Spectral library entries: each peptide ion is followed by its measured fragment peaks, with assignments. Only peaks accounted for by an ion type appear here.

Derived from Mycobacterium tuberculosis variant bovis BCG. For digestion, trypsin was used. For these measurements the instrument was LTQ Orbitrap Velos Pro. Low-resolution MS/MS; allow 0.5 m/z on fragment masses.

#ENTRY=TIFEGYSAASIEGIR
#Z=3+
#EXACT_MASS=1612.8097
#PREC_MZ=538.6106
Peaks
187.1 (17) a2+;
215.1 (20) b2+;
294.3 (6) y5++;
345.2 (54) y3+;
373.3 (6) y7++;
426.1 (11) b8-H2O++;
452.4 (7) y9++;
470.7 (27) b9++;
474.2 (87) y4+;
475.3 (7) y4+ isotope;
491.3 (7) b4+;
514.2 (18) b10++;
561.9 (57) b11-H2O++;
570.8 (7) b11++;
587.3 (20) y5+;
635.2 (28) b12++;
664.0 (9) b13++;
674.4 (42) y6+;
675.4 (7) y6+ isotope;
691.5 (100) y13-H2O++;
700.5 (89) y13++;
711.3 (20) b6+;
720.5 (12) b14++;
745.4 (9) y7+;
798.5 (9) b7+ or y8-H2O+;
869.3 (9) b8+;
940.5 (11) b9+
Chance of being right: 99%

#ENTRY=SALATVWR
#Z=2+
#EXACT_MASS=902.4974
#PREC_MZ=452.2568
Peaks
175.1 (5) y1+;
272.1 (19) b3+;
315.2 (4) a4+;
343.1 (24) b4+ or y2-H2O+;
361.1 (18) y2+;
364.3 (15) y6-H2O++;
373.3 (30) y6++;
426.2 (8) b5-H2O+;
443.2 (100) p-H2O++;
460.2 (16) y3+;
525.2 (9) b6-H2O+;
561.3 (54) y4+;
562.4 (7) y4+ isotope;
632.4 (55) y5+;
633.4 (8) y5+ isotope;
745.4 (36) y6+;
746.4 (6) y6+ isotope
Chance of being right: 99%

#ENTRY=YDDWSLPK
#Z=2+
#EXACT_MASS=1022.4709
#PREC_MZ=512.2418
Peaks
226.1 (5) y2-H2O+;
244.2 (28) y2+;
251.1 (14) a2+;
279.1 (27) b2+;
357.3 (9) y3+;
394.1 (13) b3+;
444.3 (17) y4+;
445.3 (3) y4+ isotope;
503.1 (26) p-H2O++;
552.3 (6) a4+;
580.2 (5) b4+;
630.4 (22) y5+;
631.4 (6) y5+ isotope;
649.2 (3) b5-H2O+;
667.2 (3) b5+;
745.4 (100) y6+;
746.4 (20) y6+ isotope;
752.4 (2) a6+;
762.4 (9) b6-H2O+;
780.3 (16) b6+;
781.4 (3) b6+ isotope;
860.4 (27) y7+;
861.4 (6) y7+ isotope
Chance of being right: 99%